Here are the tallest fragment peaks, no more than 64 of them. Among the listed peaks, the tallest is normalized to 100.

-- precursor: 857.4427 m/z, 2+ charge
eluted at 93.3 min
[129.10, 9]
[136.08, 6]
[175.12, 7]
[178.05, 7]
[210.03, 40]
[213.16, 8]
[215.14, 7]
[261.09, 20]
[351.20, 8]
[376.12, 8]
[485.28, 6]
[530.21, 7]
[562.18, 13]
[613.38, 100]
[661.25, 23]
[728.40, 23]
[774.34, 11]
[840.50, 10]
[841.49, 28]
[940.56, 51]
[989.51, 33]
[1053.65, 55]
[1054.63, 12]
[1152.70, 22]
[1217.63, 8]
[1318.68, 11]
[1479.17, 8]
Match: MEDDAVIVLDPVNRK
How sure: high
PTMs: none; Mass error: -3.4 ppm; Cleavages seen: 8 of 14; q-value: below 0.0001; Protein match: Aspartate-semialdehyde dehydrogenase (asd, Q51344); Protein's organism: Pseudomonas aeruginosa; Observed mass: 1712.871 Da
Interpreted peaks: 613.38: y5 | 728.40: y6 | 841.49: y7 | 940.56: y8 | 1053.65: y9 | 1152.70: y10 | 261.09: b2 | 376.12: b3 | 562.18: b5 | 661.25: b6 | 774.34: b7 | 129.10: y1-H2O | 213.16: int(VI)

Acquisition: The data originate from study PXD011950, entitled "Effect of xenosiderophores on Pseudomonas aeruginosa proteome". The sample derives from Pseudomonas aeruginosa PAO1. The sample: strain: PAO1; material: cell lysate; medium: iron-starvation medium. Proteolysis: trypsin. Instrument of acquisition: Q Exactive.